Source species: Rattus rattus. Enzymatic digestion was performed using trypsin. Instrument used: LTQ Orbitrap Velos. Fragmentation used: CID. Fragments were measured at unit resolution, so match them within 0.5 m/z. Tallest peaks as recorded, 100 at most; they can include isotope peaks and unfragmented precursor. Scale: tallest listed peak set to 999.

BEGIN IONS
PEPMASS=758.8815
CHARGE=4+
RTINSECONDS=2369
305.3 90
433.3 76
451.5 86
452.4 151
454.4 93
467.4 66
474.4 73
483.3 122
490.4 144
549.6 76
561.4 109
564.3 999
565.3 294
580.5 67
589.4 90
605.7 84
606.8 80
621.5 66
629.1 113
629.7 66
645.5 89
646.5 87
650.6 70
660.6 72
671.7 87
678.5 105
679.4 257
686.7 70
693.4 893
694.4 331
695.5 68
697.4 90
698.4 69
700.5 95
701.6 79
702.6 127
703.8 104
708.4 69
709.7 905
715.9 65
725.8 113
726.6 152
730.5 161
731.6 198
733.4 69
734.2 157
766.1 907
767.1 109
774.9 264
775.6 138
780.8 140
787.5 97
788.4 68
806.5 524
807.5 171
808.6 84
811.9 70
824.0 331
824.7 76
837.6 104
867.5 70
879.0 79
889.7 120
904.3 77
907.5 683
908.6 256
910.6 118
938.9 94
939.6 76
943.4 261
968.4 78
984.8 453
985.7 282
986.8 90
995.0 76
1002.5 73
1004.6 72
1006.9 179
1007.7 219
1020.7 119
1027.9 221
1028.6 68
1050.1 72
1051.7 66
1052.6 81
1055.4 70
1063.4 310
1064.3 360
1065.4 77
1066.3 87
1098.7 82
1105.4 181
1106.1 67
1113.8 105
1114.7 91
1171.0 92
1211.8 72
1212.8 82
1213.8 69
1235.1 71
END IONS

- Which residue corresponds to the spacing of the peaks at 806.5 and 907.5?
  Spacing 101.0 -> threonine (T), residue mass 101.0.

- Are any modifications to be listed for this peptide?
  Yes. To be listed: an iTRAQ 8-plex tag on the N-terminus, oxidation on M1, oxidation on M6 and an iTRAQ 8-plex tag on K7.

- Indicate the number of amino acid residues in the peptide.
  It has 19 residues.

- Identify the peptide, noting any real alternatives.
  (itraq8)-M(ox)QQENM(ox)K(itraq8)PQEQLTLEPYER [very high, 99%]

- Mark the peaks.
  564.3  y_4
766.1  b_7++
693.4  y_5
907.5  y_7
806.5  y_6
694.4  y_5 iso1
1063.4  b_12++
565.3  y_4 iso1
943.4  b_10++
908.6  y_7 iso1
807.5  y_6 iso1
452.4  b_1
1020.7  y_8
837.6  b_4
454.4  y_7++
1171.0  b_14++
1098.7  y_15++ or b_6
968.4  y_13++
708.4  b_3
580.5  b_2
467.4  y_3

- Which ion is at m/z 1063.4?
  m/z 1063.4 is assigned as b_12++, that is, the first 12 residues (MQQENMKPQEQL), charge 2+.